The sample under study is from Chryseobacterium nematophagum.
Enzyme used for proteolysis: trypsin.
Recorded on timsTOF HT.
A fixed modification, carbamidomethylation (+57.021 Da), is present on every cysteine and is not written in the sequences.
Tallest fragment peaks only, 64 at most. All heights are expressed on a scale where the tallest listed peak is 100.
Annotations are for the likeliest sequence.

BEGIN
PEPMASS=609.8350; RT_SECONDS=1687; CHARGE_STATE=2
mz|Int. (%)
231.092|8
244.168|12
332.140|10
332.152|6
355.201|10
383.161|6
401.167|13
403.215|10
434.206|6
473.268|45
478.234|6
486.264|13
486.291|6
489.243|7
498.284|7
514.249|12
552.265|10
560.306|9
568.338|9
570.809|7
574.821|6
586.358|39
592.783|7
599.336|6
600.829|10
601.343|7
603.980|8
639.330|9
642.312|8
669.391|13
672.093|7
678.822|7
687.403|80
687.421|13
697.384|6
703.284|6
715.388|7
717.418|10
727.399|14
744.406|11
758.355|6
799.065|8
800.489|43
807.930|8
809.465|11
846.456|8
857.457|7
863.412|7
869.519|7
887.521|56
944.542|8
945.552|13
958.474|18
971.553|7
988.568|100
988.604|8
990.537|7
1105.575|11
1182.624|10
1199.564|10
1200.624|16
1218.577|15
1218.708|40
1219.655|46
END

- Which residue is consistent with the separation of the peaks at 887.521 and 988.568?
  The gap comes to 101.047. The residue that fits is threonine (T), residue mass 101.048.

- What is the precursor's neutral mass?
  Using (m/z − 1.00728) × 2, the mass is 1217.655 Da.

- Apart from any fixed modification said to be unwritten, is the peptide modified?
  Nope.

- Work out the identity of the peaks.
  244.168 -> y2, 355.201 -> y3-NH3, 401.167 -> b4-H2O, 473.268 -> y4, 514.249 -> b5-H2O, 586.358 -> y5, 600.829 -> parent-H2O^2+, 669.391 -> y6-H2O, 687.403 -> y6, 800.489 -> y7, 869.519 -> y8-H2O, 887.521 -> y8, 958.474 -> b9-NH3, 971.553 -> y9-NH3, 988.568 -> y9

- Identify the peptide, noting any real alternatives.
  TETSLTITQPK
Conf.: very high, 99%
Other contenders: -

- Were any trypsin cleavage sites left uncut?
  No, none.

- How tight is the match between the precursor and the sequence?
  Referenced to the computed m/z of 609.8324, the error is +4.2 ppm.

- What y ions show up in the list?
  y2, y4, y5, y6, y7, y8 and y9.